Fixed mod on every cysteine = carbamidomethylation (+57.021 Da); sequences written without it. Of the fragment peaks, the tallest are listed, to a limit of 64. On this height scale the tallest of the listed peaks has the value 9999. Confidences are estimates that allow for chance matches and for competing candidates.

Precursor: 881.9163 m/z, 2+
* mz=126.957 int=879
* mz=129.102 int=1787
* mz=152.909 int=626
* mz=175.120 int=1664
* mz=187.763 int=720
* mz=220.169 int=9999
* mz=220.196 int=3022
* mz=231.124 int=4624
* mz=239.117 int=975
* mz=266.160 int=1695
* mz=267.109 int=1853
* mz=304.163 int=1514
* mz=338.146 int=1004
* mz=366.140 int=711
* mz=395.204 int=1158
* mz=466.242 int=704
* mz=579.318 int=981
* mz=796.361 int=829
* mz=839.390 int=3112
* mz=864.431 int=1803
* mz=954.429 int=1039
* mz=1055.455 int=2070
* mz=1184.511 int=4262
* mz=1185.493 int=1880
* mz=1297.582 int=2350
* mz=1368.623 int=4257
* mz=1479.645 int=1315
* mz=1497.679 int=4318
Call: KHEAIETDTAAYEER
ID confidence: near certain
Modifications: none; Chemical formula: C74H115N21O29; Error: +0.6 ppm; Share of listed intensity explained: 54%; Neutral mass: 1761.818 Da; Residues the ladder does not order: K1-H2, T9-E13
Assigned peaks:
y13 1497.679
y10 1184.511
y12 1368.623
y7 839.390
y11 1297.582
y9 1055.455
internal-HE 267.109
b2 266.160
y1 175.120
y2 304.163
y13-H2O 1479.645
b3 395.204
y8 954.429
internal-HEA 338.146
b5 579.318
b4 466.242

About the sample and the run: Digestion enzyme: trypsin. Note that the data were acquired on Q Exactive HF with HCD fragmentation.